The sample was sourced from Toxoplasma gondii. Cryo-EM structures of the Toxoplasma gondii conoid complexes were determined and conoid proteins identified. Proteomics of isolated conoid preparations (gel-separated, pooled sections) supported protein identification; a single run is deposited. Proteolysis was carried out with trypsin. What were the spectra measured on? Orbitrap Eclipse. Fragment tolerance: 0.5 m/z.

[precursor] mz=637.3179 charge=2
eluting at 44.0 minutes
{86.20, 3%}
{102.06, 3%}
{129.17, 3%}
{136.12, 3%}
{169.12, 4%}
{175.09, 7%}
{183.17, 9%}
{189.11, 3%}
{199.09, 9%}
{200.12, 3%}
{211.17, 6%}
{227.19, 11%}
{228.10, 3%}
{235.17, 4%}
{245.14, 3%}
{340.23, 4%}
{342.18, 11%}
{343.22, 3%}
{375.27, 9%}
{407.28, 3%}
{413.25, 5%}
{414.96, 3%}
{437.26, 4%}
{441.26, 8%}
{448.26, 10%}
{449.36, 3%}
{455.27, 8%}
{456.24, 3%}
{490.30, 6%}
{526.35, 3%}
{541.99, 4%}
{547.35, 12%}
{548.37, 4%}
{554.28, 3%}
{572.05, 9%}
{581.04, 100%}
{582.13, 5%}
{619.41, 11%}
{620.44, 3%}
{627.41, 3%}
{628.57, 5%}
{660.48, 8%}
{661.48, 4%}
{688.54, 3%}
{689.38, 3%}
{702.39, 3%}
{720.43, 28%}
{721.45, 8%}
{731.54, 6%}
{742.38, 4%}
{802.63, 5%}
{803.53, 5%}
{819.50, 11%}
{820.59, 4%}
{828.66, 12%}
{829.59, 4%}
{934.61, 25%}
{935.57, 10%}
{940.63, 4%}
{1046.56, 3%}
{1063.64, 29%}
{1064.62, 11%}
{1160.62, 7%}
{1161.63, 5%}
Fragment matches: 581.04 (y10^2+) | 1063.64 (y9) | 720.43 (y6) | 934.61 (y8) | 819.50 (y7) | 1064.62 (y9 M+1) | 619.41 (y5) | 935.57 (y8 M+1) | 375.27 (y3) | 572.05 (y10-H2O^2+) | 183.17 (a2) | 721.45 (y6 M+1) | 455.27 (b4) | 175.09 (y1) | 1160.62 (y10) | 490.30 (y4) | 211.17 (b2) | 1161.63 (y10 M+1) | 628.57 (precursor-H2O^2+) | 437.26 (b4-H2O) | 820.59 (y7 M+1) | 340.23 (b3) | 627.41 (a6) | 554.28 (b5) | 526.35 (a5) | 1046.56 (y9-NH3) | 456.24 (b4 M+1) | 702.39 (y6-H2O) | 620.44 (y5 M+1)
Peptide candidates: {"LPEDVTEDSLR": "very high"}
Mods: none
Calculated mass: 1272.6198 Da
Intensity explained: 65%
Taxon: Toxoplasma gondii
Precursor neutral mass: 1272.621 Da
Residues whose order the peaks leave open: S9-L10